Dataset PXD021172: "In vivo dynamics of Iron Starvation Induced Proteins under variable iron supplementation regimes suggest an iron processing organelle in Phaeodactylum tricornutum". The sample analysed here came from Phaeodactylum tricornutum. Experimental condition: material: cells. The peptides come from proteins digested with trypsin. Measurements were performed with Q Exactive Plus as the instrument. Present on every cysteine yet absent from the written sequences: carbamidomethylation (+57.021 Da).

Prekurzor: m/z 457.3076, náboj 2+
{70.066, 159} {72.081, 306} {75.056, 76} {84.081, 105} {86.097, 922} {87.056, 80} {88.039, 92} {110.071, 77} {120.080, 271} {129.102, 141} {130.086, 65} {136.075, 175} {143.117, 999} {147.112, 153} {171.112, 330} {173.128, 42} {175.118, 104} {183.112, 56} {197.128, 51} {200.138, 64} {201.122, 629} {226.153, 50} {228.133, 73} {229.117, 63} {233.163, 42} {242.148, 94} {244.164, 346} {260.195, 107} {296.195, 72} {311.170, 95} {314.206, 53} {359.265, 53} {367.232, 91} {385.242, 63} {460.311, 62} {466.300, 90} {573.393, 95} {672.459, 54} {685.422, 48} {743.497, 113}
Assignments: y1 +K (147.112); y2 +I (260.195); y3 +V (359.265); y4 +T (460.311); y5 +L (573.393); y6 +V (672.459); y7 +A (743.497); b2 +GI (171.112); b3 +A (242.148); y1-H2O (129.102); y1-NH3 (130.086); a2 (143.117); int. TV-CO (173.128); int. TV-H2O (183.112); int. TV (201.122); int. VLT-H2O (296.195); int. VLT (314.206); int. AVLT (385.242); Imm-V (72.081); Imm-K-NH3 (84.081); Imm-L/I (86.097)
Rank 1: GIAVLTVIK
How sure: very strong, 99%
Modified residues: none | Chemical formula: C43H80N10O11 | Calculated monoisotopic mass: 912.6008 Da | Mass error: -0.2 ppm | Bond coverage: 7 of 8 | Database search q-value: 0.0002 | Protein: FYVE-type domain-containing protein (PTTT1_LOCUS30288, A0A8J9T6C5) | Protein's organism: Phaeodactylum tricornutum | Measured neutral mass: 912.601 Da | Order taken from the database: G1-I2